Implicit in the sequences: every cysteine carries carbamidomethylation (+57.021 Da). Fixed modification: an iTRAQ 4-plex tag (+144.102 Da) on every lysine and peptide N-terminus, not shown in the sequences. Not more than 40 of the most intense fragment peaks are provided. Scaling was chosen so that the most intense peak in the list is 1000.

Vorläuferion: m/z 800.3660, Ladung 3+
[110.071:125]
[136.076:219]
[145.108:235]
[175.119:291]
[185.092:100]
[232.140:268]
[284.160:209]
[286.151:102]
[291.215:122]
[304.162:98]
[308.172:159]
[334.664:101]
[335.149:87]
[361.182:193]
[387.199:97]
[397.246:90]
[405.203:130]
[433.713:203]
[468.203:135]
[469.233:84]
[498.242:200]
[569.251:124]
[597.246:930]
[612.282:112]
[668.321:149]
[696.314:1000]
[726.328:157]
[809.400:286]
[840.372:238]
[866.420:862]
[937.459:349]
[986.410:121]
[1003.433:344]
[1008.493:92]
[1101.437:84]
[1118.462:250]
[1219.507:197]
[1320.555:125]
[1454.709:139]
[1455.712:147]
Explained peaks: 175.119 is y1, 232.140 is y2, 361.182 is y3, 498.242 is y4, 612.282 is y5, 726.328 is y6, 840.372 is y7, 1003.433 is y8, 1118.462 is y9, 1219.507 is y10, 1320.555 is y11, 308.172 is b1, 468.203 is b2, 597.246 is b3, 696.314 is b4, 809.400 is b5, 866.420 is b6, 937.459 is b7, 1008.493 is b8, 986.410 is y8-NH3, 1101.437 is y9-NH3, 569.251 is a3, 668.321 is a4, 110.071 is immonium H, 136.076 is immonium Y, 145.108 is cleaved tag
Sequence: YCEVLGAAATTDYNNNHEGR - 99%
PTMs: only the fixed ones | Chemical formula: C97[13C]3H151N30[15N]O36S | Theoretical neutral mass: 2398.0730 Da | Cleavages seen: 19 of 19 | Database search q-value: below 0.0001 | Taxon: Mus musculus | Measured neutral mass: 2398.076 Da

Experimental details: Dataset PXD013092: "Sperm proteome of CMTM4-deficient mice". In terms of species, the sample is from Mus musculus. Recorded for this sample: material: sperm; itraq mix: Cmtm4 knockout and wild type. For digestion, trypsin was used. The measurements were made on Q Exactive.